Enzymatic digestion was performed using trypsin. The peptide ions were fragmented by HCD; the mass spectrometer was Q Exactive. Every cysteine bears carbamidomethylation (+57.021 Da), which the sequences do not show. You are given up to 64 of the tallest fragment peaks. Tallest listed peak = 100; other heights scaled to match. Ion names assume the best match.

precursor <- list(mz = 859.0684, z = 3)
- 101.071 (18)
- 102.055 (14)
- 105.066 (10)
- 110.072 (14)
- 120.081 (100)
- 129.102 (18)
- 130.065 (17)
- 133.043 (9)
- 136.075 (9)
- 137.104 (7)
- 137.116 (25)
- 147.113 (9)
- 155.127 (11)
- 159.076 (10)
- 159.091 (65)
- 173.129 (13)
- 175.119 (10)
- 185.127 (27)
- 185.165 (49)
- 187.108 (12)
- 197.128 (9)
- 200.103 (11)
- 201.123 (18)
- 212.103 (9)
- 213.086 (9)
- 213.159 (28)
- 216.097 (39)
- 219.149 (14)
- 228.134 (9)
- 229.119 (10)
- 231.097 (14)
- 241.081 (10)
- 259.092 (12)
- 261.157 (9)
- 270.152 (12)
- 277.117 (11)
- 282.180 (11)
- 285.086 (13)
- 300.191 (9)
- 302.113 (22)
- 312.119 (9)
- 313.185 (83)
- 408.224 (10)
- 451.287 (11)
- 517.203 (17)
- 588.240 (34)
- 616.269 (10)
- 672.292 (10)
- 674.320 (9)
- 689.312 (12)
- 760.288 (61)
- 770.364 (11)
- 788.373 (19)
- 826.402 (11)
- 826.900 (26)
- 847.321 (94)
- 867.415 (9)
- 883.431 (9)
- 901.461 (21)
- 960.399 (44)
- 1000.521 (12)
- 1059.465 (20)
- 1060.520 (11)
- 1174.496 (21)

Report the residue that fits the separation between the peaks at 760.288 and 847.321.
Gap 87.033: serine (S), residue mass 87.032.

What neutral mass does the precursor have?
From (m/z − 1.00728) × 3 we get 2574.183 Da.

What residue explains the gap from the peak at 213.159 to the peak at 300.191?
The gap is 87.032, which matches serine (S), residue mass 87.032.

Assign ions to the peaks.
101.071 -> immonium Q | 133.043 -> immonium C(cam) | 159.076 -> internal SA | 159.091 -> immonium W | 173.129 -> internal LS-CO | 185.127 -> y1 | 185.165 -> a2 | 187.108 -> internal VS | 201.123 -> internal LS | 213.159 -> b2 | 216.097 -> internal SQ | 228.134 -> internal NI | 282.180 -> b3-H2O | 300.191 -> b3 | 302.113 -> internal WD | 313.185 -> y2 | 517.203 -> internal SQWD | 588.240 -> y4 | 760.288 -> y6 | 770.364 -> b8-H2O | 788.373 -> b8 | 847.321 -> y7 | 901.461 -> b9 | 960.399 -> y8 | 1000.521 -> b10 | 1059.465 -> y9 | 1174.496 -> y10

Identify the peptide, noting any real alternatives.
LVSASTDNIVSQWDVLSGDCDQR(+10.01) - confident, 99%

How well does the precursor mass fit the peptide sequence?
Error in ppm: -2.4 (calculated m/z 859.0705).